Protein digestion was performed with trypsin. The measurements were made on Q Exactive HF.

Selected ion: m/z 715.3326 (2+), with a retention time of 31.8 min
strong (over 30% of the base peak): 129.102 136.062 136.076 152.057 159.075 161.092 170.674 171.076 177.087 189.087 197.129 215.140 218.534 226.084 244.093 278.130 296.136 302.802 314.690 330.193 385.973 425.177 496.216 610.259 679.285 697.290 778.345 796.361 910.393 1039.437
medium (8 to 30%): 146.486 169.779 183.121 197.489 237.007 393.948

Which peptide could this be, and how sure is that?
ASHEANSVNEITSA [99%]

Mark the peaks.
b2 159.08 | TS-CO internal 161.09 | TS-H2O internal 171.08 | y2 177.09 | TS internal 189.09 | IT-H2O internal 197.13 | IT internal 215.14 | NE-H2O internal 226.08 | NE internal 244.09 | y3 278.13 | b3 296.14 | b4 425.18 | b5 496.22 | b6 610.26 | b7-H2O 679.29 | b7 697.29 | b8-H2O 778.35 | b8 796.36 | b9 910.39 | b10 1039.44

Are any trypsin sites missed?
None.